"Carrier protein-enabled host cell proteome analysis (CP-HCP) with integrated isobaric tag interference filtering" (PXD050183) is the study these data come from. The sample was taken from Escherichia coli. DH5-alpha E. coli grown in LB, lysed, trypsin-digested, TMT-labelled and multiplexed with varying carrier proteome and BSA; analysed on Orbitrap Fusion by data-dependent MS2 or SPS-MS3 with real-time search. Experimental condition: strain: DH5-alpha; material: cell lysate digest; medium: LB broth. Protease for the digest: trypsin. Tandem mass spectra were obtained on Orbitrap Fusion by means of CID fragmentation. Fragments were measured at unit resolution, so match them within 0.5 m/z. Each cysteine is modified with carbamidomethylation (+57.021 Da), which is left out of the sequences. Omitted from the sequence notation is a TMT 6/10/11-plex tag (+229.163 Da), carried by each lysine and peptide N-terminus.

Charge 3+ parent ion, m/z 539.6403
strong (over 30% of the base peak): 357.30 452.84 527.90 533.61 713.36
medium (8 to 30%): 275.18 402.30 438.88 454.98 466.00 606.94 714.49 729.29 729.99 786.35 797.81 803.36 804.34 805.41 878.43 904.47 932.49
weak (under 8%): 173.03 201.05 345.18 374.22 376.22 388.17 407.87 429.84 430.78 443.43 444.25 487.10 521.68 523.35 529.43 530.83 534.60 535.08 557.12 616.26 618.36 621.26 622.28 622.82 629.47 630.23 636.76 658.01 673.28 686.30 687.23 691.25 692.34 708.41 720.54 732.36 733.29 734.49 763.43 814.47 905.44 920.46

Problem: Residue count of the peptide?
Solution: Number of residues: 13.

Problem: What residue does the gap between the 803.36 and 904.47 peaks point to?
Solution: Gap: 101.11 | Match: threonine (T) | Residue mass: 101.05

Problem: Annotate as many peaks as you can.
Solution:
  357.30 y6++
  374.22 y3
  402.30 b6++
  407.87 y7++
  452.84 b7++
  533.61 precursor-H2O+++
  616.26 y5
  618.36 b4
  713.36 y6
  714.49 y6 isotope
  732.36 b5
  733.29 b5 isotope
  786.35 b6-NH3
  803.36 b6
  814.47 y7
  904.47 b7
  905.44 b7 isotope

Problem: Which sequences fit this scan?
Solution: LFAGNATPELAQR, 0.99

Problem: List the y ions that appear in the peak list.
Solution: y3, y5, y6 and y7.

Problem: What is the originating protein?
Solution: Ribose-phosphate pyrophosphokinase (prs, P0A719), residues 6 to 18.

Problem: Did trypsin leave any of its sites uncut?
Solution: Count: 0.